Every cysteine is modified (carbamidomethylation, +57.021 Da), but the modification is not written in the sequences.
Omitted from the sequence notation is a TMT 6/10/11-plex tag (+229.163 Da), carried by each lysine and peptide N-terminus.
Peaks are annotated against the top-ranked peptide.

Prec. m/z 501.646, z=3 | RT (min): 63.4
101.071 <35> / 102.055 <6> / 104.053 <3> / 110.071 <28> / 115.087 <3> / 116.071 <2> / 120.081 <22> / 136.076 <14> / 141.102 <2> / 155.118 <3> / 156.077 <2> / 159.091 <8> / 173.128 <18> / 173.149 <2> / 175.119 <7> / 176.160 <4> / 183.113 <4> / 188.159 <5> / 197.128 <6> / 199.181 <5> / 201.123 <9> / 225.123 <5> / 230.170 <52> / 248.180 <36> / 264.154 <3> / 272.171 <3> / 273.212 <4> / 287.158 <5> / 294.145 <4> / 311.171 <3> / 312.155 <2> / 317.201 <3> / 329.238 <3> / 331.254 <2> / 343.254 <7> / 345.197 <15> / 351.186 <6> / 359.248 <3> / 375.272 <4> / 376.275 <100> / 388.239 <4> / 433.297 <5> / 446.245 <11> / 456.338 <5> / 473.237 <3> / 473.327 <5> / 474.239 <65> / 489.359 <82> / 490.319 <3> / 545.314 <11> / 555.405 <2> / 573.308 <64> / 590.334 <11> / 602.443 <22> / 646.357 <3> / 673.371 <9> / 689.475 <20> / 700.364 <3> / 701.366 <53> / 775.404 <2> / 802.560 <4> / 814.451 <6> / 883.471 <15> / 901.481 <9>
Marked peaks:
- y1, 376.275
- y2, 489.359
- y3, 602.443
- y4, 689.475
- y5, 802.560
- b1, 345.197
- b2, 474.239
- b3, 573.308
- b4, 701.366
- b5, 814.451
- b6, 901.481
- y1-NH3, 359.248
- b6-H2O, 883.471
- a1, 317.201
- a2, 446.245
- a3, 545.314
- a4, 673.371
- internal LS-CO, 173.128
- internal LS-H2O, 183.113
- internal LS, 201.123
- imm(Q), 101.071
- imm(E), 102.055
- intact tag, 230.170
Assignment: DEVQLSLIK 99%
Calculated monoisotopic mass: 1501.9121 Da
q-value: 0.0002
Protein's organism: Oreochromis niloticus
Measured neutral mass: 1501.916 Da
Order not shown by the fragments: none

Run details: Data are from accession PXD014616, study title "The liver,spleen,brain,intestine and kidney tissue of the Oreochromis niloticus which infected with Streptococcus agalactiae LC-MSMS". Source species: Oreochromis niloticus niloticus. The sample: fraction: 10. Proteolysis: trypsin. Instrument: Q Exactive; fragmentation: HCD.